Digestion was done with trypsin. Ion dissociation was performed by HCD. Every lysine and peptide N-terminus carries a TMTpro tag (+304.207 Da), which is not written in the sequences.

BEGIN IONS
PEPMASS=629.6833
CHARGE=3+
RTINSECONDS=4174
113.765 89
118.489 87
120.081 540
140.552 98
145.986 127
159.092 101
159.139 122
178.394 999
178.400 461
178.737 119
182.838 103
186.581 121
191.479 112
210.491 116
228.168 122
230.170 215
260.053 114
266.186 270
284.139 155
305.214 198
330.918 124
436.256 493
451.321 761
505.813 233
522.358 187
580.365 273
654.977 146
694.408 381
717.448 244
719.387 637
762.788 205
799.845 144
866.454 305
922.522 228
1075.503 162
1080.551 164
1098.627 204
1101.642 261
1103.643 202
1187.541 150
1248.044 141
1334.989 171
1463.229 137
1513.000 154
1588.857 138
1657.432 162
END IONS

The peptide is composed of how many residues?
10 residues.

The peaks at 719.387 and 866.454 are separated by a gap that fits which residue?
For a gap of 147.067, the match is phenylalanine (F), with residue mass 147.068.

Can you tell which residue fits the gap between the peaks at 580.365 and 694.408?
The interval measures 114.043 and matches asparagine (N), residue mass 114.043.

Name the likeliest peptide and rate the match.
- MPWFVDINEK (0.99)

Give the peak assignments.
120.081: imm F
159.092: imm W
305.214: intact tag
436.256: b1
451.321: y1
580.365: y2
694.408: y3
719.387: b3
866.454: b4
922.522: y5
1080.551: b6

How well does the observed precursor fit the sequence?
The theoretical m/z is 629.6825, which gives an error of +1.2 ppm.

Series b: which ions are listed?
b1, b3, b4 and b6.

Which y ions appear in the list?
y1, y2, y3 and y5.